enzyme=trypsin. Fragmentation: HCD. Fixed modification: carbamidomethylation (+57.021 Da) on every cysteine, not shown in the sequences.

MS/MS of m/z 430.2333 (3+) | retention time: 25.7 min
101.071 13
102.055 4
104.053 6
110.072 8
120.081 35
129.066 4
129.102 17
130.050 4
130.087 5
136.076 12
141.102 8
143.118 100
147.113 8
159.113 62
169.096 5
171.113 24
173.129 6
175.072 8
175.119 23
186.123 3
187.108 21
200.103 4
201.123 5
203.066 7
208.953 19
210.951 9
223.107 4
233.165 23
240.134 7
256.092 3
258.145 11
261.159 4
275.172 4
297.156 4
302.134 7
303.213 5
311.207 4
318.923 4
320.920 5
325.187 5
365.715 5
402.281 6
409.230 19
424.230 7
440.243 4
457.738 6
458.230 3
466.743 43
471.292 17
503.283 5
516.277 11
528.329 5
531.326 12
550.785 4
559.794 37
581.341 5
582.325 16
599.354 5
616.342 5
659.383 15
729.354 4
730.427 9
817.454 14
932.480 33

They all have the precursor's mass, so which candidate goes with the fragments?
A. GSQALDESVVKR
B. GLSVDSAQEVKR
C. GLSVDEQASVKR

GLSVDSAQEVKR (B). Matches (b and y ions) = 4 for A, 16 for B and 13 for C.

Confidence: very strong
Annotated peaks: 101.071 immonium Q | 102.055 immonium E | 143.118 a2 | 159.113 int(SV-CO) | 169.096 int(SV-H2O) | 171.113 b2 | 173.129 int(LS-CO) | 175.072 int(DS-CO) | 175.119 y1 | 187.108 int(SV) | 200.103 int(AQ) | 201.123 int(LS) | 203.066 int(DS) | 240.134 b3-H2O | 258.145 b3 | 302.134 int(SVD) | 303.213 y2 | 365.715 y6^2+ | 402.281 y3 | 409.230 y7^2+ | 424.230 parent-H2O^3+ | 457.738 y8-H2O^2+ | 458.230 y8-NH3^2+ | 466.743 y8^2+ | 516.277 y9^2+ | 531.326 y4 | 550.785 y10-H2O^2+ | 559.794 y10^2+ | 616.342 y11^2+ | 659.383 y5 | 730.427 y6 | 817.454 y7 | 932.480 y8